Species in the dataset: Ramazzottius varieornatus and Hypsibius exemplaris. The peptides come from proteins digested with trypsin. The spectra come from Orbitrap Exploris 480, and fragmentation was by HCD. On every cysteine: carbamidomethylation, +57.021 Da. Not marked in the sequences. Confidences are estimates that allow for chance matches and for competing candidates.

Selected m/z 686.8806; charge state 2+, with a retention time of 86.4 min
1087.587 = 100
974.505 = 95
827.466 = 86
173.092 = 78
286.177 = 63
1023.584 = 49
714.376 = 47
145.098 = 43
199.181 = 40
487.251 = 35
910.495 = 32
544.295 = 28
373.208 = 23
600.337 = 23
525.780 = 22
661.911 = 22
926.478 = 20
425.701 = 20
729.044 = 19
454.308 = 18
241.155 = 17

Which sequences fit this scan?
TAILM[Oxidation]LNLGGPEK (secure, 99%)

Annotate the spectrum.
a2 at 145.10; b2 at 173.09; b3 at 286.18; y3 at 373.21; y5 at 487.25; y10 2+ at 544.30; y6 at 600.34; y7 at 714.38; y8 at 827.47; y9-CH4SO at 910.50; y9 at 974.51; y10-CH4SO at 1023.58; y10 at 1087.59

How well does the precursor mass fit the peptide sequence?
m/z calculated: 686.8789. Resulting error: +2.5 ppm.

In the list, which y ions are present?
y3, y5, y6, y7, y8, y9 and y10.

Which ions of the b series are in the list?
b2 and b3.

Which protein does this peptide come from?
Ferrochelatase (BV898_06459, A0A1W0WWA8, Hypsibius exemplaris), residues 32 to 44.